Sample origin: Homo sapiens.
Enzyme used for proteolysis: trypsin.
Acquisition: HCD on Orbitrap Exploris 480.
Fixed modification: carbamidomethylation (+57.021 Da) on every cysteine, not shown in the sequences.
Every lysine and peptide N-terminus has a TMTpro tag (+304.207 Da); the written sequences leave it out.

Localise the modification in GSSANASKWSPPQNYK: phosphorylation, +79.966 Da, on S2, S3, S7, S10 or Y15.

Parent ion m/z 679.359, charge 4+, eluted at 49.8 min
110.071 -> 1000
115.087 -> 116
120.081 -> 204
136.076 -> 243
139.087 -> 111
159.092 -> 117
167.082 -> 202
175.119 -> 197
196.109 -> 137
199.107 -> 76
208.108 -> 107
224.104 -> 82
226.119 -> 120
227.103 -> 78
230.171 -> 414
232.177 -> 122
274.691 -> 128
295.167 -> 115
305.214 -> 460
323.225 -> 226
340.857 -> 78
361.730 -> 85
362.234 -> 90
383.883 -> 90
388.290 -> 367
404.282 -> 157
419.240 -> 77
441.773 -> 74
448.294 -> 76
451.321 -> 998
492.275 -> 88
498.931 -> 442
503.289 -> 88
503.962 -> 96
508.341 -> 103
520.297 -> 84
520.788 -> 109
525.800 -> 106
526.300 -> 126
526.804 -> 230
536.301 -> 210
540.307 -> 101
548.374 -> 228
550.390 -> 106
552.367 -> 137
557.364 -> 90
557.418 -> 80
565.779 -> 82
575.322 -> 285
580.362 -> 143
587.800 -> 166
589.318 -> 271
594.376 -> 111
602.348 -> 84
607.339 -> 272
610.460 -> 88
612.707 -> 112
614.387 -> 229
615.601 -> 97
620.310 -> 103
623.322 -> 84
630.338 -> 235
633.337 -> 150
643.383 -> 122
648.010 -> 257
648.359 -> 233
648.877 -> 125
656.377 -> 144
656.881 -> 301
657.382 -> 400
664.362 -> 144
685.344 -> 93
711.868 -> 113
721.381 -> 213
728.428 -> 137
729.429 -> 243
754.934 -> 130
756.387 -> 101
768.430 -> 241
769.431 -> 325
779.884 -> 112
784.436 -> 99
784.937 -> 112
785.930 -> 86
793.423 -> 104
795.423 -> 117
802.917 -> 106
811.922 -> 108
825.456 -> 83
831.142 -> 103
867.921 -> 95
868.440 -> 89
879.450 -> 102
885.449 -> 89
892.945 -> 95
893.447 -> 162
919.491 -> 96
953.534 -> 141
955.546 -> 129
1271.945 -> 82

A modification at S10 accounts for b8++ at 656.377 and b7 at 879.450, whereas one at S7 does not. y2 at 614.387, y3 at 728.428 and y5 at 953.534 can be matched with the modification on S10, but not with it on Y15. The ions b3 at 536.301, b4 at 607.339 and b5 at 721.381 fit S10 and not S3. The site of modification is S10; the peptide is GSSANASKWS[Phospho]PPQNYK.

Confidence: near certain
Annotation: y1 451.321 | y2 614.387 | y3 728.428 | y5 953.534 | y6++ 525.800 | b1 362.234 | b3 536.301 | b4 607.339 | b5 721.381 | b7 879.450 | b8++ 656.377 | immonium Y 136.076 | immonium W 159.092 | cleaved tag 305.214 | y6++ isotope 526.300